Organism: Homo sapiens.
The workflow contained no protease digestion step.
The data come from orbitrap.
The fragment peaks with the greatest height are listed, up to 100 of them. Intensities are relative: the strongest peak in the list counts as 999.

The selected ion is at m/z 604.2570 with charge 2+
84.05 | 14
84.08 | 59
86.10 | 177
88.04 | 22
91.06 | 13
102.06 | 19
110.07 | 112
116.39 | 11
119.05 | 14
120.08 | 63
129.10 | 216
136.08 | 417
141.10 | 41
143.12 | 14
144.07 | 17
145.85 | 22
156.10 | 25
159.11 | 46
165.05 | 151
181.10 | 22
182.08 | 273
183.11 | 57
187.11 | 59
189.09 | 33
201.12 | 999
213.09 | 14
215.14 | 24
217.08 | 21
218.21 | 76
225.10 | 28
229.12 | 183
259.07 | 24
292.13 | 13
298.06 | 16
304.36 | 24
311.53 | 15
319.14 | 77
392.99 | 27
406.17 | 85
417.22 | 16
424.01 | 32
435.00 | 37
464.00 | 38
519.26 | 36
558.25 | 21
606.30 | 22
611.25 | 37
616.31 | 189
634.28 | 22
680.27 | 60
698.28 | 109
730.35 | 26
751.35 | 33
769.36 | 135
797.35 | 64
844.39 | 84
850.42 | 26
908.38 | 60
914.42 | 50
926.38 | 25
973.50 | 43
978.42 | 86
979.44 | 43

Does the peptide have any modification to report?
Yes, oxidation on M3.

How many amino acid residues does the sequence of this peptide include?
It contains 10 residues.

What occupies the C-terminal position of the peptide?
Tyrosine, written Y.

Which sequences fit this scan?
{"DTM(+15.99)NNPLSHY": 0.99}

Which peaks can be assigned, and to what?
182.08 -> y1, 319.14 -> y2, 406.17 -> y3, 519.26 -> y4, 616.31 -> y5, 730.35 -> y6, 844.39 -> y7, 217.08 -> b2, 88.04 -> a1, 189.09 -> a2, 86.10 -> Imm-L/I, 110.07 -> Imm-H, 136.08 -> Imm-Y